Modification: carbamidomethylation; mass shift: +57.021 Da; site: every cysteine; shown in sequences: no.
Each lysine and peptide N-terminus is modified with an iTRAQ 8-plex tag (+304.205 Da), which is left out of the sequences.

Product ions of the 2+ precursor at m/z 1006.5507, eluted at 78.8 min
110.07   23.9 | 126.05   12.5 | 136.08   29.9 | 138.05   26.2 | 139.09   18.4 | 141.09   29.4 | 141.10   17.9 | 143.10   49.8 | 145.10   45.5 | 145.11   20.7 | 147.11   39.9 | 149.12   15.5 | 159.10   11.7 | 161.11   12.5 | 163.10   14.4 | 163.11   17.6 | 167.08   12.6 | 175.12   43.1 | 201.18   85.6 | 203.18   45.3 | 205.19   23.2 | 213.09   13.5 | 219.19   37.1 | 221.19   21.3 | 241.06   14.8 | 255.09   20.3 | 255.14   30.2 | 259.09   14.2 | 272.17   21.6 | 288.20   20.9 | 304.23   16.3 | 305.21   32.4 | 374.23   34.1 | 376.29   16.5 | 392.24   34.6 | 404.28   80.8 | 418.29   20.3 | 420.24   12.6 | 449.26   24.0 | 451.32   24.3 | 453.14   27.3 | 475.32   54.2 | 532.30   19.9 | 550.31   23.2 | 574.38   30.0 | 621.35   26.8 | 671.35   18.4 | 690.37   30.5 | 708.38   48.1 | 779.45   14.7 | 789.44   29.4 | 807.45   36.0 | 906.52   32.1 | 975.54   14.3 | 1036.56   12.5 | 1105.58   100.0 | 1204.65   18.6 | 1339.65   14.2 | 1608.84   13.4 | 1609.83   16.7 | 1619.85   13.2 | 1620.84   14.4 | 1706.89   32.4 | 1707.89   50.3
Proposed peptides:
1. VAVVTYNNEVTTEIR (confidence 0.90)
Modifications: only the fixed ones; Error: -1.2 ppm; Intensity explained: 23%; Protein match: Collagen alpha-3(VI) chain (COL6A3, P12111); Location: 2445-2459; Species: Homo sapiens; Residues the ladder does not order: T5-E13
Fragment ions: 136.08 = immonium Y; 175.12 = y1; 288.20 = y2; 376.29 = a1; 404.28 = b1; 475.32 = b2; 574.38 = b3; 1339.65 = y11; 1608.84 = y14; 1609.83 = y14 13C; 1706.89 = b13-H2O; 1707.89 = b13-NH3

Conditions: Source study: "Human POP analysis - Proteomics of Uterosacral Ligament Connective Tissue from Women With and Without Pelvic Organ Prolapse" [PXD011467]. Source species: Homo sapiens. Recorded for this sample: material: uterosacral ligament connective tissue. Proteolysis: trypsin. Recorded on Q Exactive.